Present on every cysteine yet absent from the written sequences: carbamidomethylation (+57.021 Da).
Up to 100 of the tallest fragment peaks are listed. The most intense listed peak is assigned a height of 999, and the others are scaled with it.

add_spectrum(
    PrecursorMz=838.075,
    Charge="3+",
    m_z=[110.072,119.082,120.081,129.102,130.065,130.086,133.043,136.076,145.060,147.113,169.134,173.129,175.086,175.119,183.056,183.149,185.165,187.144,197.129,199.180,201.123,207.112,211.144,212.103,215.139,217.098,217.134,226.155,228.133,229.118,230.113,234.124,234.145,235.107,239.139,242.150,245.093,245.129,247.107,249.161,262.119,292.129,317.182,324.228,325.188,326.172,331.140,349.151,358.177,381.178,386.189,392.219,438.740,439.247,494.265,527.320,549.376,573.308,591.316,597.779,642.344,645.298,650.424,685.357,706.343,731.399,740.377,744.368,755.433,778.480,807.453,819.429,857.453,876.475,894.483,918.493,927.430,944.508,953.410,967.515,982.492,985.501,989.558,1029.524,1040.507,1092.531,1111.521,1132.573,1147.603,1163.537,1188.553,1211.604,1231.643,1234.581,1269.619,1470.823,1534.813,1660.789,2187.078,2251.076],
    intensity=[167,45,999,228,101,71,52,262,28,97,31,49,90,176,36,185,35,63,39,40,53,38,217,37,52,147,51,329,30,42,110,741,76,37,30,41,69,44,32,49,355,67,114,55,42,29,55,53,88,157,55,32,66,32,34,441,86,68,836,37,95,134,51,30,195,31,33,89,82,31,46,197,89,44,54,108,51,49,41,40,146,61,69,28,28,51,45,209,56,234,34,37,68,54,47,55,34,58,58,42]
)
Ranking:
#1 NFSEDCPKPILTQYLDPLM(ox)SK (high)
Theoretical neutral mass: 2511.2025 Da; Bonds covered: 12 of 20; Measured neutral mass: 2511.203 Da; Residues whose order the peaks leave open: N1-F2, E4-K8, P9-L11, T12-Q13
Ions assigned: imm F 120.081, y1-H2O 129.102, y1-NH3 130.086, imm C(cam) 133.043, imm Y 136.076, y1 147.113, int PI-CO 183.149, int LT-CO 187.144, int LT-H2O 197.129, int LD-CO 201.123, int FS-CO 207.112, int PI 211.144, int TQ-H2O 212.103, int LT 215.139, int FS-H2O 217.098, int PK 226.155, int LD 229.118, int TQ 230.113, a2 234.124, y2 234.145, int FS 235.107, b2-NH3 245.093, b2 262.119, int QY 292.129, y3-CH4SO 317.182, int PIL 324.228, int LDP 326.172, b3-H2O 331.140, b3 349.151, int PLM(ox) 358.177, y3 381.178, y4 494.265, y5-CH4SO 527.320, int PKPIL 549.376, y5-H2O 573.308, y5 591.316, y6-CH4SO 642.344, int PKPILT 650.424, y6 706.343, y7-CH4SO 755.433, y7 819.429, y8-CH4SO 918.493, y8 982.492, y9-H2O 1092.531, y10-CH4SO 1147.603, y10 1211.604, y13-CH4SO 1470.823, y13 1534.813, y19 2251.076

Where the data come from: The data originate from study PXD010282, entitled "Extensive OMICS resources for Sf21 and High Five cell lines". The study's record names Spodoptera frugiperda and Trichoplusia ni. The sample: strain: Sf21; material: cells; extract: tryptic peptides, high pH reversed-phase prefractionated; method: MaxQuant Andromeda peak list, HCD FTMS. The enzyme used for digestion was trypsin. Processing: isotope clusters collapsed and converted to charge 1; other peaks left as measured.